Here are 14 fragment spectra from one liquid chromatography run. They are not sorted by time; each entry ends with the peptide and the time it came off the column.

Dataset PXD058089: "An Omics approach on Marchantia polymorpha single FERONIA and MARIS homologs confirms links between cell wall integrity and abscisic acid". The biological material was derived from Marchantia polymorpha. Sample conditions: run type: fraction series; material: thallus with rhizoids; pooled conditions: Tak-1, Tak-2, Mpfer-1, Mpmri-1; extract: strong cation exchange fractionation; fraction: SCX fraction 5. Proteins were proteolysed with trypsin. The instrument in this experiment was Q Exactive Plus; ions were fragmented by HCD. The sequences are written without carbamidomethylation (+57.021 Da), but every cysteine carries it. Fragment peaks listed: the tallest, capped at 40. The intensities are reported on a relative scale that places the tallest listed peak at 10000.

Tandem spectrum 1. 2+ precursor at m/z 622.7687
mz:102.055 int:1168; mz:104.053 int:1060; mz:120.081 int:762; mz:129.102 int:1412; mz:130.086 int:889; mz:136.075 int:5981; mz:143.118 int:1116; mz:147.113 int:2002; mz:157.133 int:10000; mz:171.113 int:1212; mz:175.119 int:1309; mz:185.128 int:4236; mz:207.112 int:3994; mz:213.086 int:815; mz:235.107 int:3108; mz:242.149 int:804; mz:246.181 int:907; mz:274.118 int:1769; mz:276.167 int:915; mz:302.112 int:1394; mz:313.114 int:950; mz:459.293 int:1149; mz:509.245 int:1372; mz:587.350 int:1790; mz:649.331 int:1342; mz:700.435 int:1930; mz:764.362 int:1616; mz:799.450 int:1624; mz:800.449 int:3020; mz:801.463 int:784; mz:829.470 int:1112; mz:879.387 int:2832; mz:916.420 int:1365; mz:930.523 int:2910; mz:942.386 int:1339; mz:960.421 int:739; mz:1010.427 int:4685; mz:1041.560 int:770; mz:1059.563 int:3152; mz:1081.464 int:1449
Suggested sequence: YAMDDMLETR
Confidence: 0.99
Alternatives: -
Identified fragments:
immonium E 102.055
immonium M 104.053
immonium Y 136.075
y1 175.119
a2 207.112
b2 235.107
y2 276.167
y5 649.331
y6 764.362
y7 879.387
y8 1010.427
y9 1081.464
RT: 69.2 min

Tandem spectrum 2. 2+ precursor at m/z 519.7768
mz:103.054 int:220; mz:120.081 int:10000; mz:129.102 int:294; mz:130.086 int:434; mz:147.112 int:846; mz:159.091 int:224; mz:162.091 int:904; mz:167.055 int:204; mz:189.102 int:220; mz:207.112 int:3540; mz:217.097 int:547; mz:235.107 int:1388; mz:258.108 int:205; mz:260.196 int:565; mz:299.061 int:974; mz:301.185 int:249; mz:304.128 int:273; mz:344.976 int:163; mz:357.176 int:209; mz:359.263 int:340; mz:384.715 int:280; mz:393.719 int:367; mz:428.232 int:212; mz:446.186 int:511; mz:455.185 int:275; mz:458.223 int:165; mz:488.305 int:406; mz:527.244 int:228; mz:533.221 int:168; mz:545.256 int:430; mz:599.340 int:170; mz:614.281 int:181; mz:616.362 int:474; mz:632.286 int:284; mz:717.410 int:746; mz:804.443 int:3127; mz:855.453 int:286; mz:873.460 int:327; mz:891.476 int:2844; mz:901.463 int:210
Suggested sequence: FSSTQEVIK
Confidence: 0.99
Alternatives: -
Identified fragments:
immonium F 120.081
y1-H2O 129.102
y1-NH3 130.086
y1 147.112
a2 207.112
b2-H2O 217.097
b2 235.107
internal QE 258.108
y2 260.196
b3-H2O 304.128
internal QEV 357.176
y3 359.263
y7-H2O++ 393.719
internal STQE 446.186
internal TQEV 458.223
y4 488.305
y5-NH3 599.340
y5 616.362
y6 717.410
y7 804.443
y8-H2O 873.460
y8 891.476
RT: 36.8 min

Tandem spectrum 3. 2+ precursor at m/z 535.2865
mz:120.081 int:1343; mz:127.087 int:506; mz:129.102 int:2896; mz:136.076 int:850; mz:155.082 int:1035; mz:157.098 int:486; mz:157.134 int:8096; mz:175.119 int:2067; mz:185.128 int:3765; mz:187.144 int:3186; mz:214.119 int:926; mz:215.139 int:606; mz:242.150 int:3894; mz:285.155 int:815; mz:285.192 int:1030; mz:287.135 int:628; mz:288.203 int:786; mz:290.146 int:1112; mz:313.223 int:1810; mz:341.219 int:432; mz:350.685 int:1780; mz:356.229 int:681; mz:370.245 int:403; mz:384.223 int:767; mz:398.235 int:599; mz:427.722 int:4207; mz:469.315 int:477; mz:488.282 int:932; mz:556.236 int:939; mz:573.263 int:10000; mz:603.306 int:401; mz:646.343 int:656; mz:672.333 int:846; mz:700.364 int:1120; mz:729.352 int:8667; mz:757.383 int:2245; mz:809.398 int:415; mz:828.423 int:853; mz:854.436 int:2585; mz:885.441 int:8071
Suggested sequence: AIGVGVPGEDR
Confidence: 0.99
Alternatives: -
Identified fragments:
internal PG-CO 127.087
internal GV-CO 129.102
internal PG 155.082
internal GV 157.098
a2 157.134
y1 175.119
b2 185.128
internal GVG 214.119
b3 242.150
y5++ 287.135
y2 290.146
a4 313.223
b4 341.219
a5 370.245
b5 398.235
y5-NH3 556.236
y5 573.263
y6 672.333
y7 729.352
y8 828.423
y9 885.441
RT: 48.0 min

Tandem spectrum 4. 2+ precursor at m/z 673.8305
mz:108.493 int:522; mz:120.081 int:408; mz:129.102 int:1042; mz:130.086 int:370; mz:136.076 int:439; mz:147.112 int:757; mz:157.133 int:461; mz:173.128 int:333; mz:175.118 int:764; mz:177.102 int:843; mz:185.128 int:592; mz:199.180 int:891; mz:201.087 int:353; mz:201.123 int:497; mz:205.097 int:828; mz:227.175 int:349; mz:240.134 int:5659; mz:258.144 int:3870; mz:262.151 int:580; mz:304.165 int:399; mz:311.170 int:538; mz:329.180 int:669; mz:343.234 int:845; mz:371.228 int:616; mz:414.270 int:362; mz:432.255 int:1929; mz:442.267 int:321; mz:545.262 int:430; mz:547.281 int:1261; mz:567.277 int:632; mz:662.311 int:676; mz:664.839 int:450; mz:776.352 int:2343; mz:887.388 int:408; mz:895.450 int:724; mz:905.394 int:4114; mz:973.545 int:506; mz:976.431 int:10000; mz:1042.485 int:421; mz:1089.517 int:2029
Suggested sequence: GSLIAENDDGLSR
Confidence: 0.99
Alternatives: -
Identified fragments:
internal IA-CO 157.133
internal SL-CO 173.128
y1 175.118
internal IA 185.128
internal LI-CO 199.180
internal AE 201.087
internal SL 201.123
internal LI 227.175
b3-H2O 240.134
b3 258.144
y2 262.151
a4 343.234
b4 371.228
a5 414.270
y4 432.255
b5 442.267
y10++ 545.262
y5 547.281
y6 662.311
y7 776.352
y8-H2O 887.388
y8 905.394
y9 976.431
y10 1089.517
RT: 52.6 min

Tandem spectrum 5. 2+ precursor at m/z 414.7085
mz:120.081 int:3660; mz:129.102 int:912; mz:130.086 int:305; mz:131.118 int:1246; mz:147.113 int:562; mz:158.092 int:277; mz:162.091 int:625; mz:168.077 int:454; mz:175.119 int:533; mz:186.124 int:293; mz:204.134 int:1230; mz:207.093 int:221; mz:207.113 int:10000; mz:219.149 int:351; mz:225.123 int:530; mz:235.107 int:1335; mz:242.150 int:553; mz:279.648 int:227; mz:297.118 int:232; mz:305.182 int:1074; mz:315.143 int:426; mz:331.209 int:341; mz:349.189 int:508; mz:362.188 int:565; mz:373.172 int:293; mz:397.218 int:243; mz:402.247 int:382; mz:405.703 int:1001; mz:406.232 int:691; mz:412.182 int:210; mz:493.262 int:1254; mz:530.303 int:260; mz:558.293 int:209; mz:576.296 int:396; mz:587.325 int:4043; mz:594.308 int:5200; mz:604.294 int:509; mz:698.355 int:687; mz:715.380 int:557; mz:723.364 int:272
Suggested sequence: SFTSTTGK
Confidence: 0.99
Alternatives: -
Identified fragments:
immonium F 120.081
y1-H2O 129.102
y1-NH3 130.086
y1 147.113
y2-H2O 186.124
y2 204.134
a2 207.113
b2 235.107
y3 305.182
y7-H2O++ 362.188
precursor-H2O++ 405.703
y4 406.232
y5 493.262
y6-H2O 576.296
y6 594.308
y7-H2O 723.364
RT: 10.7 min

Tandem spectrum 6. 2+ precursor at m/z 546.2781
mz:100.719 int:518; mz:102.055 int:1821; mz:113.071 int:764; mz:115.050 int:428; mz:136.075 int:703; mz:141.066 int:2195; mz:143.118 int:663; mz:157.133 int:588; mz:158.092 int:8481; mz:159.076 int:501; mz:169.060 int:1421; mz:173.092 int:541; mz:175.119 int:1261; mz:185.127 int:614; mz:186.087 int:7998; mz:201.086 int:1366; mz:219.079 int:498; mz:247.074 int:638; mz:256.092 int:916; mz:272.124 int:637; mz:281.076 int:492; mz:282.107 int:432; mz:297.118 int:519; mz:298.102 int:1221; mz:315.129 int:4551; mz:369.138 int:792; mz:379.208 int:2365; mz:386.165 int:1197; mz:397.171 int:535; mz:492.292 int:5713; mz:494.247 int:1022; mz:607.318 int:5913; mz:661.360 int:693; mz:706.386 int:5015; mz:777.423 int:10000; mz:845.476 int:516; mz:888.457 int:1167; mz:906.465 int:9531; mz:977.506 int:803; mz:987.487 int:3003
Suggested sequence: NAEAVDLGFR
Confidence: 0.99
Alternatives: -
Identified fragments:
immonium E 102.055
a2 158.092
b2-NH3 169.060
internal AE-CO 173.092
y1 175.119
b2 186.087
internal AE 201.086
internal AEA 272.124
b3-H2O 297.118
b3-NH3 298.102
b3 315.129
b4-NH3 369.138
y3 379.208
b4 386.165
y4 492.292
y5 607.318
y6 706.386
y7 777.423
y8-H2O 888.457
y8 906.465
y9 977.506
RT: 61.3 min

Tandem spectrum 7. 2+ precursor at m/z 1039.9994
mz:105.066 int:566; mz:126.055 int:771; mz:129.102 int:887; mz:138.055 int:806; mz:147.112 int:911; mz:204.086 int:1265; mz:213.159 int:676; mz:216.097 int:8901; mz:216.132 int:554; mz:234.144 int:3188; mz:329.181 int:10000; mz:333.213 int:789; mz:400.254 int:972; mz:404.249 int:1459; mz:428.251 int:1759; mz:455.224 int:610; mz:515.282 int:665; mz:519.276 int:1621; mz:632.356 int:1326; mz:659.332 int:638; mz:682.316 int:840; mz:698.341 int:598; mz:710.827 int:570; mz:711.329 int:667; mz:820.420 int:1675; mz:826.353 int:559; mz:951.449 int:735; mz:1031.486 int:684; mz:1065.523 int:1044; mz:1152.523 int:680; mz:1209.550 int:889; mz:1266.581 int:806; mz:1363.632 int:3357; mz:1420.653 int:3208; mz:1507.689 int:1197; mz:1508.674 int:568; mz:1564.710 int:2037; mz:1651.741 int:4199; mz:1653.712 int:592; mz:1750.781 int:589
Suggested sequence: SQLVSGSGPGGSNMGMLDAVSK
Confidence: 0.99
Alternatives: -
Identified fragments:
y1-H2O 129.102
y1 147.112
internal LV 213.159
b2 216.097
y2-H2O 216.132
y2 234.144
b3 329.181
y3 333.213
a4 400.254
y4 404.249
b4 428.251
b5 515.282
y5 519.276
y6 632.356
b7 659.332
y14++ 682.316
b8-H2O 698.341
y15++ 710.827
y15++ isotope 711.329
y8 820.420
y9 951.449
precursor-NH3++ 1031.486
y11 1152.523
y12 1209.550
y13 1266.581
y14 1363.632
y15 1420.653
y16 1507.689
y17 1564.710
y18 1651.741
RT: 77.0 min

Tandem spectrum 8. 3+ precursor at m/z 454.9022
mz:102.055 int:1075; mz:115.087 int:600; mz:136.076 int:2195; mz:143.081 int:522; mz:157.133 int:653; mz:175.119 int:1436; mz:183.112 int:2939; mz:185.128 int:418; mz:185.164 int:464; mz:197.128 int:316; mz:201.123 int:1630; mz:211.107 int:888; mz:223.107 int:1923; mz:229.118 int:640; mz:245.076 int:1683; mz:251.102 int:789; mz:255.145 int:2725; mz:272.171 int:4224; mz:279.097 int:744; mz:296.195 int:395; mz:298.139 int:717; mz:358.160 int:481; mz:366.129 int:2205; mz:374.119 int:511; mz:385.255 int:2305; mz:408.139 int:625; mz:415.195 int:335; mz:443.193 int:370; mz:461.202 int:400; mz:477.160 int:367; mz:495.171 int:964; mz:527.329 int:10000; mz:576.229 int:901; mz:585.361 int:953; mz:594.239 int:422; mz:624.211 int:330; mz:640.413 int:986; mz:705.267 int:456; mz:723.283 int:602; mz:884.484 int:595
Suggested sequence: EVSYDEIAAIPR
Confidence: 0.99
Alternatives: -
Identified fragments:
a1 102.055
internal AA-CO 115.087
immonium Y 136.076
internal AA 143.081
internal IA-CO 157.133
y1 175.119
internal IA 185.128
a2 201.123
b2-H2O 211.107
internal SY-CO 223.107
b2 229.118
internal DE 245.076
internal SY 251.102
y2-NH3 255.145
y2 272.171
internal YD 279.097
b3-H2O 298.139
internal DEI 358.160
internal SYD 366.129
y3 385.255
internal YDE 408.139
b4-H2O 461.202
internal SYDE 495.171
y5 527.329
b5-H2O 576.229
b5 594.239
y6 640.413
b6-H2O 705.267
b6 723.283
y8 884.484
RT: 75.9 min

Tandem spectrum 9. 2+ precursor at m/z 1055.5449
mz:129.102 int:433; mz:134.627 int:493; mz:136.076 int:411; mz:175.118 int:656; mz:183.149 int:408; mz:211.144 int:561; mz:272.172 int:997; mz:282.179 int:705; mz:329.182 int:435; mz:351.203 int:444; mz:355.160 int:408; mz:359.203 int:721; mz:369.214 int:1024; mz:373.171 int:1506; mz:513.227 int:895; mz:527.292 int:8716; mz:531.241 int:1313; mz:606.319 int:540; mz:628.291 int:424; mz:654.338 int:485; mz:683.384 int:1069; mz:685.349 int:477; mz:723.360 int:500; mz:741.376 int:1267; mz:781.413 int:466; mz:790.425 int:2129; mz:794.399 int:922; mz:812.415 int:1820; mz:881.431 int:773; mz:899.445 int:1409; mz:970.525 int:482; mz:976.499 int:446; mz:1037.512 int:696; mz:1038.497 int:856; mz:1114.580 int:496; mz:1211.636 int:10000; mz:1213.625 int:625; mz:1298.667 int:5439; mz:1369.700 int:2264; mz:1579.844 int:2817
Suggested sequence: SALGSDPLASPGSSSLGVPASPR
Confidence: 0.99
Alternatives: -
Identified fragments:
y1 175.118
internal PL-CO 183.149
internal PL 211.144
y2 272.172
internal PLA 282.179
b4 329.182
y3 359.203
internal PLAS 369.214
internal LGSD 373.171
b6-H2O 513.227
y5 527.292
b6 531.241
y13++ 606.319
b7 628.291
y7 683.384
y15++ 685.349
b8-H2O 723.360
b8 741.376
y17-H2O++ 781.413
y17++ 790.425
b9-H2O 794.399
b9 812.415
b10-H2O 881.431
b10 899.445
y10 970.525
y21++ 976.499
y12 1114.580
y13 1211.636
y14 1298.667
y15 1369.700
y17 1579.844
RT: 77.9 min

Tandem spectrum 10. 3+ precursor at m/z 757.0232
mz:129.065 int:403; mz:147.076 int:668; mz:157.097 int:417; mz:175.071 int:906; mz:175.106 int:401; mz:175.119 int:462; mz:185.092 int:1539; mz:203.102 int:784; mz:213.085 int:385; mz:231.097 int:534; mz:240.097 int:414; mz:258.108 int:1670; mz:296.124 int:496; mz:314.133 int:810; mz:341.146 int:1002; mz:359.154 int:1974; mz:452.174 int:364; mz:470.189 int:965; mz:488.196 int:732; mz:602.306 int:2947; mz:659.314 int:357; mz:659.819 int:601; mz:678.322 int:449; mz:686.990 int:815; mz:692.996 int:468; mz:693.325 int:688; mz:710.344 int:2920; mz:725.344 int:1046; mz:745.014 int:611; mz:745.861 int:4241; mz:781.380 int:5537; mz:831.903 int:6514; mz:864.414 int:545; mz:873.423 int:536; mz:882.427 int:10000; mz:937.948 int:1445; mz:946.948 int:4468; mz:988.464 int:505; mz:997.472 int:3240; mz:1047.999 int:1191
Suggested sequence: SSTTETTAATDAATSASEAPSRR
Confidence: 0.99
Alternatives: -
Identified fragments:
a2 147.076
internal PS-CO 157.097
b2 175.071
internal TT-CO 175.106
y1 175.119
internal PS 185.092
internal TT 203.102
internal TE-H2O 213.085
internal TE 231.097
b3-H2O 258.108
b4-H2O 359.154
b5-H2O 488.196
y12++ 602.306
y13++ 659.819
y14++ 710.344
y15++ 745.861
y16++ 781.380
y17++ 831.903
y18-H2O++ 873.423
y18++ 882.427
y19-H2O++ 937.948
y19++ 946.948
y20-H2O++ 988.464
y20++ 997.472
y21++ 1047.999
RT: 42.4 min

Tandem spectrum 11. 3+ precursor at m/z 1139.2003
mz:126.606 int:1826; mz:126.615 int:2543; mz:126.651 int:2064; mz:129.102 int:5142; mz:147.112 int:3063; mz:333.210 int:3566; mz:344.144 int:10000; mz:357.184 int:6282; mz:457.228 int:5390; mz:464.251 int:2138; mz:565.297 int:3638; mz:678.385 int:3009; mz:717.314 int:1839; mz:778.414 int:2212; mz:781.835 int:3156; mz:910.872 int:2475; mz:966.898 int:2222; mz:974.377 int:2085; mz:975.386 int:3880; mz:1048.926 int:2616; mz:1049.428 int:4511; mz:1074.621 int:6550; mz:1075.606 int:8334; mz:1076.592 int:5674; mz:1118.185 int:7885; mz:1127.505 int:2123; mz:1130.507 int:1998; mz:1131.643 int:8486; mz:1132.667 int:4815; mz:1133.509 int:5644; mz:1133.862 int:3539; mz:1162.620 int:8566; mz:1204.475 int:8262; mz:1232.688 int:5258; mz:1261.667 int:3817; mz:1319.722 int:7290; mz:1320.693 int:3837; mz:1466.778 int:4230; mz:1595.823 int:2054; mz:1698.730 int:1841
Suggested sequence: (+42.01)-SARPM(+15.99)EEDTEKTEEEEFSTGPLSVLTMSVK
Confidence: 0.99
Alternatives: -
Identified fragments:
y1-H2O 129.102
y1 147.112
y3 333.210
b3 357.184
y4 464.251
y5 565.297
y6 678.385
b12++ 717.314
b13++ 781.835
b15++ 910.872
b16-NH3++ 966.898
b8 974.377
b16++ 975.386
b17++ 1048.926
b17++ isotope 1049.428
y10 1074.621
y11 1131.643
precursor-NH3+++ 1133.509
b10 1204.475
y12 1232.688
y13 1319.722
y14 1466.778
y15 1595.823
RT: 90.7 min

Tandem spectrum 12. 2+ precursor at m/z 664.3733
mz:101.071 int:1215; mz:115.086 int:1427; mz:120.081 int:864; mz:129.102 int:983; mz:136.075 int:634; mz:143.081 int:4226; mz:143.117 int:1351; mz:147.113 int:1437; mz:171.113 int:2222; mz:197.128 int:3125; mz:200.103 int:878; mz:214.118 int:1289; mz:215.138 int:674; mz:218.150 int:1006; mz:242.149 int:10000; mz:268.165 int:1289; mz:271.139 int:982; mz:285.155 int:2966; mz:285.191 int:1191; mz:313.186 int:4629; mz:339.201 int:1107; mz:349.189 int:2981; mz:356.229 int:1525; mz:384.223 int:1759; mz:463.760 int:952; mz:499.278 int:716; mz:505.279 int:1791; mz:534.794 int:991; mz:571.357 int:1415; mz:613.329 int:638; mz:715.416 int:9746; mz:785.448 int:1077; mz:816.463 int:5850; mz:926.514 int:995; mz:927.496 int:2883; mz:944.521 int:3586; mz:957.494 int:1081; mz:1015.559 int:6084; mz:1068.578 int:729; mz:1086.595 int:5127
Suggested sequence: AAVAAQTPLGVMAK
Confidence: 0.99
Alternatives: -
Identified fragments:
immonium Q 101.071
a2 115.086
y1-H2O 129.102
b2 143.081
internal AV-CO 143.117
y1 147.113
internal AV 171.113
internal AQ 200.103
y2 218.150
b3 242.149
internal PLG 268.165
internal AAQ 271.139
a4 285.191
b4 313.186
y3 349.189
a5 356.229
b5 384.223
y9-H2O++ 463.760
y10-H2O++ 499.278
y5 505.279
y11-H2O++ 534.794
b7 613.329
y7 715.416
y8 816.463
y9-H2O 926.514
y9-NH3 927.496
y9 944.521
y10 1015.559
y11-H2O 1068.578
y11 1086.595
RT: 65.1 min

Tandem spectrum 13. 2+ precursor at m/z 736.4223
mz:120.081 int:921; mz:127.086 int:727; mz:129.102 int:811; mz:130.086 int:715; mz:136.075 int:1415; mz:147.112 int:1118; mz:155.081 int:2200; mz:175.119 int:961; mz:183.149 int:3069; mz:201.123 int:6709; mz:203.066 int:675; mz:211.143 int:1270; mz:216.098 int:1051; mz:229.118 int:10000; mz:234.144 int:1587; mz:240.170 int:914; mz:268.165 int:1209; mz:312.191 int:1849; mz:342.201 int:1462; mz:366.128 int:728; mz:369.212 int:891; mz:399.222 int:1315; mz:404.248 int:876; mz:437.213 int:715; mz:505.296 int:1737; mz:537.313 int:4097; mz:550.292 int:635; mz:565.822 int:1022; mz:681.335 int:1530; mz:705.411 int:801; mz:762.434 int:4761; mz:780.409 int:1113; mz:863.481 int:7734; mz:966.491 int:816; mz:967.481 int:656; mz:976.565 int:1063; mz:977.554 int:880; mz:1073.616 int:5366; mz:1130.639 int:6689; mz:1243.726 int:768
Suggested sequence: DLLGPITGSITGLSK
Confidence: 0.99
Alternatives: -
Identified fragments:
internal GP-CO 127.086
y1-H2O 129.102
y1-NH3 130.086
y1 147.112
internal GP 155.081
internal PI-CO 183.149
a2 201.123
internal PI 211.143
b2 229.118
y2 234.144
internal LGP 268.165
internal PIT 312.191
b3 342.201
internal GPIT 369.212
b4 399.222
y4 404.248
y5 505.296
y11++ 537.313
y12++ 565.822
y7 705.411
y8 762.434
y9 863.481
y10 976.565
y11 1073.616
y12 1130.639
y13 1243.726
RT: 89.7 min

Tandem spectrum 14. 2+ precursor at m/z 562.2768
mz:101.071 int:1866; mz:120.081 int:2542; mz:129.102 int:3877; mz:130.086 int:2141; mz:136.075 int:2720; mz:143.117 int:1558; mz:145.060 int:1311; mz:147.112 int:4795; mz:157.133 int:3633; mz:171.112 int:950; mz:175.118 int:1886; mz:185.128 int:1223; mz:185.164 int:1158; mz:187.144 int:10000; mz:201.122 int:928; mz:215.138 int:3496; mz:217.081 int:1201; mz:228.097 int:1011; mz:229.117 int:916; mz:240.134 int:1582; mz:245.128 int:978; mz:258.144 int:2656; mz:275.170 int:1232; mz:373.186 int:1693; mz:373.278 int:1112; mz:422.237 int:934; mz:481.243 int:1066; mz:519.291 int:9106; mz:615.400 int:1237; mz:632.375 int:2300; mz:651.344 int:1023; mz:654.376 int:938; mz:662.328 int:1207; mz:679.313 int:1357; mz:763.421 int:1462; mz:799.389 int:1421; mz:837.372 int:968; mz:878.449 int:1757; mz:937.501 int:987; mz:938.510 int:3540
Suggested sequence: GSTDMLPFQK
Confidence: 0.99
Alternatives: -
Identified fragments:
immonium Q 101.071
immonium F 120.081
y1-H2O 129.102
y1-NH3 130.086
b2 145.060
y1 147.112
b3-H2O 228.097
y2-NH3 258.144
y2 275.170
internal PFQ 373.186
y3 422.237
y8-H2O++ 481.243
y4 519.291
y5 632.375
y6 763.421
y7 878.449
RT: 65.3 min